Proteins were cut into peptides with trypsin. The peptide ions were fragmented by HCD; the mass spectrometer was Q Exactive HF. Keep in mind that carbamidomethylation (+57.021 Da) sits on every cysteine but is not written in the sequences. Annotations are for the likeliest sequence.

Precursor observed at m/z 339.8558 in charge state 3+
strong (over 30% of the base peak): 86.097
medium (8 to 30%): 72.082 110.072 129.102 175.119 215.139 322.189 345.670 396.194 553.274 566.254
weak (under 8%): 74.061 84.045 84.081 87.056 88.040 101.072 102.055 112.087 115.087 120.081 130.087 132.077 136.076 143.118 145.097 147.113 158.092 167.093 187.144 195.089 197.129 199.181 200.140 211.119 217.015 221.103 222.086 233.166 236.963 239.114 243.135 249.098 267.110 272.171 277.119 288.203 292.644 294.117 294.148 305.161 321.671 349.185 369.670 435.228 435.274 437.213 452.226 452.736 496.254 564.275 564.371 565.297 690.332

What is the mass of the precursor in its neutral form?
Neutral mass: 1016.546 Da; formula: (m/z − 1.00728) × 3.

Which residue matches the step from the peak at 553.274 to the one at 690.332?
Subtraction gives 137.058, which matches the residue mass of histidine (H) (137.059).

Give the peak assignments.
  74.061 imm T
  86.097 imm L/I
  110.072 imm H
  112.087 imm R-NH3
  120.081 imm F
  158.092 y(1)-NH3
  167.093 int(HG-CO)
  175.119 y(1)
  187.144 int(IT-CO)
  195.089 int(HG)
  197.129 int(IT-H2O)
  199.181 a(2)
  211.119 int(TH-CO)
  215.139 int(IT)
  221.103 int(TH-H2O)
  239.114 int(TH)
  345.670 y(6)^2+
  349.185 y(3)
  396.194 y(7)^2+
  452.736 y(8)^2+
  496.254 y(4)
  553.274 y(5)
  690.332 y(6)

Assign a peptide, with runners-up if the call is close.
LITHGFSSR (prob. 99%)

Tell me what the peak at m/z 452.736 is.
At m/z 452.736: y(8)^2+, corresponding to the last 8 residues (ITHGFSSR), charge 2+.

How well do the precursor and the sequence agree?
Theoretical m/z 339.8541; mass error +5.1 ppm.

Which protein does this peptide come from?
U3 small nucleolar ribonucleoprotein protein IMP4 (IMP4, Q96G21), residues 186 to 194.